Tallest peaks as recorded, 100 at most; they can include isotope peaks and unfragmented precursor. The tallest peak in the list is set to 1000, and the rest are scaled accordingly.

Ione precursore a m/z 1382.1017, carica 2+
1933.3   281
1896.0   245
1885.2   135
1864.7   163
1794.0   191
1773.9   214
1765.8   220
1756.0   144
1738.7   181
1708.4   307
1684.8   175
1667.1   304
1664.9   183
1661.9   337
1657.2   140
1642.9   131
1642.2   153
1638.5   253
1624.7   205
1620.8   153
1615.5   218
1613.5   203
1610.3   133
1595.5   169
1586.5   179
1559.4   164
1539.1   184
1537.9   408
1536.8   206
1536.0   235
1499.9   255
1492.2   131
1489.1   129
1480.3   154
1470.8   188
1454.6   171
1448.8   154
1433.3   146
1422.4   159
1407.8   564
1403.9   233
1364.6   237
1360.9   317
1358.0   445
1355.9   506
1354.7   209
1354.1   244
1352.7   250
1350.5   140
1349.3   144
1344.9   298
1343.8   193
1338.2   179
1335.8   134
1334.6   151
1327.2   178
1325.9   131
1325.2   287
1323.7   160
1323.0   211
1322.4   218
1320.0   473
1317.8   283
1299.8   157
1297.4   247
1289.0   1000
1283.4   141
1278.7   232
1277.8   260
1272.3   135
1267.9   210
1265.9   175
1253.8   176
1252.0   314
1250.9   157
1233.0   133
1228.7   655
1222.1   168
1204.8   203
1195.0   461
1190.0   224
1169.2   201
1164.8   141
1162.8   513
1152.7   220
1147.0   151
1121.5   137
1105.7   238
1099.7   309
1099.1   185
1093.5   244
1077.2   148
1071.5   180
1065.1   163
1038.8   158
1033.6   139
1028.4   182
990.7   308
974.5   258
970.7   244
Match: VIIQEEEEEEEEDGDEEESLIDR
Posterior probability: 0.90
PTMs: none | Molecular formula: C112H175N27O54 | Monoisotopic mass: 2762.1778 Da | Precursor error: +4.0 ppm | Intensity explained: 15% | Bonds covered: 7 of 22 | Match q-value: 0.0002 | Protein's organism: Selaginella moellendorffii | Measured neutral mass: 2762.189 Da | Order taken from the database: V1-E8, E16-R23
Identified fragments: 990.7 y8; 1105.7 y9; 1162.8 y10; 1277.8 y11; 1664.9 y14; 1794.0 y15; 970.7 b8; 1099.7 b9; 1228.7 b10; 1773.9 b15; 1278.7 y11 13C

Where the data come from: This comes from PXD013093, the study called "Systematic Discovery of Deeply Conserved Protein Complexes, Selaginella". Taxonomy: Selaginella moellendorffii. Sample conditions: run type: fraction series; material: green tissue; extract: native protein extract, size exclusion chromatography; fraction: SEC fraction 05. Enzyme: trypsin. MS used: Orbitrap Fusion Lumos. Fragments were measured at unit resolution, so match them within 0.5 m/z.